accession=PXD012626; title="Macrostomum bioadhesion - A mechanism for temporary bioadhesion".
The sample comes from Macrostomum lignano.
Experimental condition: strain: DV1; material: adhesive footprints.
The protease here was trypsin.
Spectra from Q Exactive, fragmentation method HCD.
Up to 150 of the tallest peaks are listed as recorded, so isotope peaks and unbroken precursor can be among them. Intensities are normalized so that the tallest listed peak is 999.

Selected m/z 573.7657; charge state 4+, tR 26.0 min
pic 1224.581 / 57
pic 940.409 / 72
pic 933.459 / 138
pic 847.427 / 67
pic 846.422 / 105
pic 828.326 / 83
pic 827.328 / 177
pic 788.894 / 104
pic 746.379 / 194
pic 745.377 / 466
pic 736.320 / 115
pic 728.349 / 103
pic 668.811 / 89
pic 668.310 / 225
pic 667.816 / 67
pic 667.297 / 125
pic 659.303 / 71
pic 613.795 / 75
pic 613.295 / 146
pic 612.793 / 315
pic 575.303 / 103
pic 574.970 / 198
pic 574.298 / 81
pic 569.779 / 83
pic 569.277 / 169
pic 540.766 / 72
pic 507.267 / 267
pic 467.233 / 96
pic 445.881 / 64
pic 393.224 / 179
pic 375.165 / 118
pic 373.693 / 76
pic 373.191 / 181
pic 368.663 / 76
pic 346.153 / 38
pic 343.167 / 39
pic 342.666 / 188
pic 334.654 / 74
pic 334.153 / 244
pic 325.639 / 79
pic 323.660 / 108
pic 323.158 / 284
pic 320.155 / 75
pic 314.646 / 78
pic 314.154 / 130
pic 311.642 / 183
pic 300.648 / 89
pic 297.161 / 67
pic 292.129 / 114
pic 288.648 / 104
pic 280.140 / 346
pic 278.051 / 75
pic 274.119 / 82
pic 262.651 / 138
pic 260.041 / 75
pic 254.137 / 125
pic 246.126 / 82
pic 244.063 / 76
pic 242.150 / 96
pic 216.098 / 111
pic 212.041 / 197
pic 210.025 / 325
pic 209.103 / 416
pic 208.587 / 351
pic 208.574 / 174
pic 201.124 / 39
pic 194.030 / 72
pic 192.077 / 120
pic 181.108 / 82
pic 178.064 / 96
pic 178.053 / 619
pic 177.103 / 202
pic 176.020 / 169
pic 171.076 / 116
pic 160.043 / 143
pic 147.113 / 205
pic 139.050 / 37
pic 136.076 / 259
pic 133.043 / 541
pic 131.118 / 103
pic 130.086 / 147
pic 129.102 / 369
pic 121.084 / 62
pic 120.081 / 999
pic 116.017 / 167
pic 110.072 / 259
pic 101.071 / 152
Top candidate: AHAINC(cam)C(cam)LQSGFSTPARC(cam)NK
Posterior probability: 99%
PTMs: carbamidomethylation on C6, carbamidomethylation on C7 and carbamidomethylation on C18 | Monoisotopic mass: 2291.0358 Da | Matched intensity: 58% | Precursor neutral mass: 2291.034 Da | Residues the ladder does not order: A1-H2, P15-N19
Annotation: imm(Q) 101.071, imm(H) 110.072, imm(F) 120.081, imm(F) M+1 121.084, y1-H2O 129.102, y1-NH3 130.086, imm(C(cam)) 133.043, y1 147.113, a2 181.108, b2 209.103, int QS 216.098, int LQ 242.150, b5++ 254.137, int SGF-H2O 274.119, b3 280.140, int SGF 292.129, b6-NH3++ 325.639, b6++ 334.153, b6++ M+1 334.654, y6++ 373.191, y6++ M+1 373.693, b4 393.224, y8++ 467.233, b5 507.267, y9++ 540.766, y10++ 569.277, y10++ M+1 569.779, y11++ 612.793, y11++ M+1 613.295, y11++ M+2 613.795, b6 667.297, y12-H2O++ 667.816, y12-NH3++ 668.310, y12-NH3++ M+1 668.811, y6-NH3 728.349, y6 745.377, y6 M+1 746.379, b7 827.328, b7 M+1 828.326, y7 846.422, y7 M+1 847.427, y8 933.459, b8 940.409, y11 1224.581